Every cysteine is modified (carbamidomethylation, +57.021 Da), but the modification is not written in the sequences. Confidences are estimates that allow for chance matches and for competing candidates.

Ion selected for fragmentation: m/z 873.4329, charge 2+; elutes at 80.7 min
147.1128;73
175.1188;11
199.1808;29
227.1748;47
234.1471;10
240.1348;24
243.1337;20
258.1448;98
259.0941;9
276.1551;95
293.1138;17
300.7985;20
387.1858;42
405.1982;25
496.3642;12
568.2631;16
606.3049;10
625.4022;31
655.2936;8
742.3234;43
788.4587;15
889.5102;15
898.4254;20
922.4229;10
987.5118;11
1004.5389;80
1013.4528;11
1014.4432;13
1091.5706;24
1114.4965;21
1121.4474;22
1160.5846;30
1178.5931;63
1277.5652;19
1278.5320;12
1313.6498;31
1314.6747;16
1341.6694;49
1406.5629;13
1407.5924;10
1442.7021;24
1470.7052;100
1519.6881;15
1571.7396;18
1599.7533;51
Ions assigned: y(1) at 147.1128, y(2) at 276.1551, y(3) at 405.1982, y(4) at 568.2631, y(5) at 655.2936, y(6) at 742.3234, y(9) at 1121.4474, b(4) at 496.3642, b(5) at 625.4022, b(6) at 788.4587, b(7) at 889.5102, b(8) at 1004.5389, b(9) at 1091.5706, b(10) at 1178.5931, b(11) at 1341.6694, b(12) at 1470.7052, b(13) at 1599.7533, y(2)-18 at 258.1448, y(3)-18 at 387.1858, y(13)-18 at 1571.7396, b(8)-17 at 987.5118, b(10)-18 at 1160.5846, internal LL-28 at 199.1808, internal LL at 227.1748, internal LE at 243.1337, internal EE at 259.0941, internal EY at 293.1138
Sequence: RLLLEYTDSSYEEK (confident, 99%)
Mods: none
Chemical formula: C77H120N18O28
Calculated mass: 1744.8519 Da
Cleavages seen: 10 of 13
Neutral mass: 1744.851 Da
Cleavage: one end was not made by the enzyme
Order not shown by the fragments: R1-L4

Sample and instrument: Source species: Rattus norvegicus. The study asks how long-term dietary disulfiram changes the liver proteome in relation to its anti-obesity effects. Male Sprague-Dawley rats were fed standard diet alone or supplemented with a low or high dose of disulfiram for 12 weeks (8 per group). Livers were analysed by label-free proteomics. Sample details: strain: Sprague-Dawley; material: liver; treatment: none (standard diet alone); dose: 0 mg/kg body weight; medium: standard diet; time: 12 weeks. Digestion enzyme: trypsin. The measurements used Q Exactive as the mass spectrometer and HCD for fragmentation.